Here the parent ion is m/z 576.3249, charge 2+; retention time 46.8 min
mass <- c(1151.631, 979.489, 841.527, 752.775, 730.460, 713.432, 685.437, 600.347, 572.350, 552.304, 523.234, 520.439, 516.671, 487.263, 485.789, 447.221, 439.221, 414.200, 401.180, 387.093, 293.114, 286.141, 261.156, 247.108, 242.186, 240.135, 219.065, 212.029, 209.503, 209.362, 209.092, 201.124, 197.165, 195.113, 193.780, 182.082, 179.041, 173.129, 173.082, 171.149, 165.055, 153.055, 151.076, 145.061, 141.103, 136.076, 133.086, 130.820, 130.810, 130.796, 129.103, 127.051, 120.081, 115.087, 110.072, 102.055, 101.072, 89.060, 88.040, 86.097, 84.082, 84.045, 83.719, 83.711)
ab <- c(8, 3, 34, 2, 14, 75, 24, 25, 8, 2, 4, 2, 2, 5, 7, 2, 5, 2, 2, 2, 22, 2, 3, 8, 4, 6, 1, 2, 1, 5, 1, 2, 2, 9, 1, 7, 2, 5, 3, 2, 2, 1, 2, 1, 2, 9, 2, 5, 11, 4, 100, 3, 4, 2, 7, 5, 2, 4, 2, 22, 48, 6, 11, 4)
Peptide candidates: {"RTQTLLKEY": "99%"}
Modifications: none | Molecular formula: C51H86N14O16 | Theoretical neutral mass: 1150.6346 Da | Precursor mass error: +0.5 ppm | Intensity explained: 53% | Bond coverage: 5 of 8 | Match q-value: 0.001 | Source protein: Nucleolar protein 14 (NOP14, P78316) | Position in protein: 66-74 | Species: Homo sapiens | Precursor neutral mass: 1150.635 Da | Order not shown by the fragments: R1-T4
Annotated peaks:
182.082  y1 +Y
439.221  y3 +KE
552.304  y4 +L
487.263  b4
600.347  b5 +L
713.432  b6 +L
841.527  b7 +K
485.789  b8++ +E
293.114  y2-H2O
572.350  a5
685.437  a6
84.045  imm E-H2O
84.082  imm K-NH3
86.097  imm L/I
101.072  imm Q
102.055  imm E
136.076  imm Y

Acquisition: The sample derives from Homo sapiens. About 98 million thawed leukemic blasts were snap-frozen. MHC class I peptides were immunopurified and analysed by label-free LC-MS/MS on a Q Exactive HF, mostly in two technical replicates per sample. Experimental condition: material: leukemic blasts; clinical group: acute myeloid leukemia; extract: MHC class I peptides. Protease: none. The experiment used Q Exactive HF as its mass spectrometer.